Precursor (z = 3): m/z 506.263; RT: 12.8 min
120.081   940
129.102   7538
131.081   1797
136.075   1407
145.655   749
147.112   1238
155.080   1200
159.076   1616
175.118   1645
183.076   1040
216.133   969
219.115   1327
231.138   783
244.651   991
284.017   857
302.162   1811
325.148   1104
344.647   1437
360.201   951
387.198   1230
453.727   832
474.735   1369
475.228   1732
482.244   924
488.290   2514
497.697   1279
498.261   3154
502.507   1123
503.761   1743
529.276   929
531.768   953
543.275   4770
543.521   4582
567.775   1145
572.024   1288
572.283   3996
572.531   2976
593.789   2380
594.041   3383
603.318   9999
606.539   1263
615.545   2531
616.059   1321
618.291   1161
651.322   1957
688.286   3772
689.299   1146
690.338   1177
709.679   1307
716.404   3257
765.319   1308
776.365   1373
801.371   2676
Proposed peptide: SKNDQDLIDANRK
Estimated confidence: 99%
Modified residues: none
Calculated monoisotopic mass: 1515.7641 Da
Bond coverage: 6 of 12
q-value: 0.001
Order not fixed by the main ion series: S1-K2, N3-D6, A10-R12
Matched peaks: 147.112: y1, 488.290: y4, 244.651: y4^2, 603.318: y5, 302.162: y5^2, 716.404: y6, 651.322: y11^2, 216.133: b2, 688.286: b6, 344.647: b6^2, 801.371: b7, 129.102: y1-H2O

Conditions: Sample: Caenorhabditis elegans. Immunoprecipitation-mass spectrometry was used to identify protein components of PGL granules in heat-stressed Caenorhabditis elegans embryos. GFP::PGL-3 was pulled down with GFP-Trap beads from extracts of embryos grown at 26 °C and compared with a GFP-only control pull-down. Recorded for this sample: material: embryos; treatment: heat stress (26 °C); extract: GFP-Trap immunoprecipitation. Protein digestion was performed with trypsin. Mass spectrometer: Orbitrap Exploris 480. Fragmentation method: HCD.